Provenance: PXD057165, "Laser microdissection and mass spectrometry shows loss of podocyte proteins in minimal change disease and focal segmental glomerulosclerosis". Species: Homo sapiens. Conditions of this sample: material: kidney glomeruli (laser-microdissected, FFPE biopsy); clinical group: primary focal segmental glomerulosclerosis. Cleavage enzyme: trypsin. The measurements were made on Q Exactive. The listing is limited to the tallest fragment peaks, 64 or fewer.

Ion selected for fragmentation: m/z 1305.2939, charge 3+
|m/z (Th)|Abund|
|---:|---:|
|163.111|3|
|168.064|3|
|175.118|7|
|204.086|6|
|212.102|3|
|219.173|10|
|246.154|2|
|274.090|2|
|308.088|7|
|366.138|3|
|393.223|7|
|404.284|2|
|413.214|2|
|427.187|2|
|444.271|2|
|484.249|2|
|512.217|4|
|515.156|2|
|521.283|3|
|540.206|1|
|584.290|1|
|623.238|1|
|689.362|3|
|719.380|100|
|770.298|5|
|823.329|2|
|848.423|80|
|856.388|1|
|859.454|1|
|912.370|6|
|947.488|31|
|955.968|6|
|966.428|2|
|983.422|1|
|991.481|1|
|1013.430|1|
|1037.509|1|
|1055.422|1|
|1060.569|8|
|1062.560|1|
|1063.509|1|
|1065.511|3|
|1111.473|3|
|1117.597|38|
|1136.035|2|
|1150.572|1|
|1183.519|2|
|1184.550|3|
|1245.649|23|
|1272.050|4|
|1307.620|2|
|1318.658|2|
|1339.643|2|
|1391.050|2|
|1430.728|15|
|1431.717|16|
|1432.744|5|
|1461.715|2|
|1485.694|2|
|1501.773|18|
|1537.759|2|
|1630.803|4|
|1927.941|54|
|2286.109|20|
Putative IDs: {"ALC[Trioxidation]GFTEAAAQAAYLVGVSDPNSQAGQQGLVEPTQFAR": 0.85}
Elemental formula: C168H261N47O59S
Calculated monoisotopic mass: 3912.8588 Da
Intensity explained: 80%
Cleavages seen: 20 of 37
Source protein: Talin-1 (TLN1, Q9Y490)
Residues: 1432-1469
Species: Homo sapiens
Neutral mass: 3912.860 Da
Fragment assignments: {"175.118": "y1", "212.102": "PN internal", "246.154": "y2", "393.223": "y3", "512.217": "a5", "521.283": "y4", "540.206": "b5", "623.238": "b6-18", "719.380": "y6", "770.298": "b7", "823.329": "b8-18", "848.423": "y7", "912.370": "b9", "947.488": "y8", "955.968": "y18-17(2+)", "983.422": "b10", "1060.569": "y9", "1065.511": "y20(2+)", "1111.473": "b11", "1117.597": "y10", "1245.649": "y11", "1430.728": "y13", "1501.773": "y14", "1927.941": "y18", "2286.109": "y22"}